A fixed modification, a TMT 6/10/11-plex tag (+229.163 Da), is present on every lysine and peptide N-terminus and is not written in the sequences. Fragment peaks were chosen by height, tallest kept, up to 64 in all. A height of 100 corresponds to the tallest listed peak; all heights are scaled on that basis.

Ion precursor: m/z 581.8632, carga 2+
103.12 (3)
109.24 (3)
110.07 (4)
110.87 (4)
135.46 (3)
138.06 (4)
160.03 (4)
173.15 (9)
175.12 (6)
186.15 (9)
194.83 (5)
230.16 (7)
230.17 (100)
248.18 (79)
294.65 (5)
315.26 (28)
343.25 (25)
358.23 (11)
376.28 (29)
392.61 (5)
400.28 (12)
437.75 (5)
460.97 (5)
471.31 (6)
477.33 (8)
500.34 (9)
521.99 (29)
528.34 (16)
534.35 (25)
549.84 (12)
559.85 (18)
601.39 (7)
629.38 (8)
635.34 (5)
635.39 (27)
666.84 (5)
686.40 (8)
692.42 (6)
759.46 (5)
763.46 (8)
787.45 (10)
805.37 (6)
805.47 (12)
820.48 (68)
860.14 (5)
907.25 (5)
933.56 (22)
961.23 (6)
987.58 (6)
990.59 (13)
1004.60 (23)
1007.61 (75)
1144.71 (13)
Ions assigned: 230.17 (tag ion), 315.26 (a1), 343.25 (b1), 376.28 (y1), 400.28 (b2), 477.33 (y2), 500.34 (a3), 528.34 (b3), 534.35 (y3), 601.39 (a4), 629.38 (b4), 635.39 (y4), 686.40 (b5), 759.46 (a6), 763.46 (y5), 787.45 (b6), 820.48 (y6)
Putative peptide: IGQTGTK (almost certain, 99%)
Mods: only the fixed ones; Calculated mass: 1161.7123 Da; Bond coverage: 6 of 6; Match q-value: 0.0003; Protein: Cell division cycle protein 27 homolog (CDC27, A0A8C0MJ82); Taxon: Canis lupus; Observed mass: 1161.712 Da; Order not shown by the fragments: none

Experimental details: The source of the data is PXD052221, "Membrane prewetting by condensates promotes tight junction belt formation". The sample is from Canis lupus familiaris. Experimental condition: strain: MDCK-II. The enzyme used for digestion was trypsin. Analysis was carried out on Orbitrap Fusion Lumos.